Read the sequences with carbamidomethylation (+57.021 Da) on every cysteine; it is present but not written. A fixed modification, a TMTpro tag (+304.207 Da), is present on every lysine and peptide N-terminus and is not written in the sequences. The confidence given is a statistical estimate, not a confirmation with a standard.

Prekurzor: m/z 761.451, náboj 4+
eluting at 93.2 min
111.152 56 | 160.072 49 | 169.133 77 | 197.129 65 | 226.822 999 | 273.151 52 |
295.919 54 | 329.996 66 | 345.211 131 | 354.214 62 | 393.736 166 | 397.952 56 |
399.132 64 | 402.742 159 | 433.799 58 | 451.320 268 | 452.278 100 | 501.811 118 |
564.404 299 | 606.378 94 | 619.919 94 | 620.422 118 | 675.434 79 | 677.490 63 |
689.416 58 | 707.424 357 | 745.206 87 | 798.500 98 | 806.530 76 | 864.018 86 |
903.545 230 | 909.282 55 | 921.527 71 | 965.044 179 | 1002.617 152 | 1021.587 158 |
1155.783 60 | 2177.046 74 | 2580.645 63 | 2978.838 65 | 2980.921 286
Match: STLTPVVISNMDEIKELIK [99%]
Modifications: only the fixed ones | Intensity explained: 38% | Order taken from the database: S1-L3, P5-V6, I8-N10, D12-I14
Ion assignments:
  451.32 y1 +K
  564.40 y2 +I
  677.49 y3 +L
  806.53 y4 +E
  619.92 y5++ +K
  798.50 y8++ +DEI
  864.02 y9++ +M
  606.38 b3 +STL
  707.42 b4 +T
  903.55 b6 +PV
  1002.62 b7 +V
  689.42 b4-H2O
  675.43 internal EIK
  620.42 y5++ isotope

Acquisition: The proteins underwent trypsin digestion. Analysis was carried out on Orbitrap Fusion Lumos.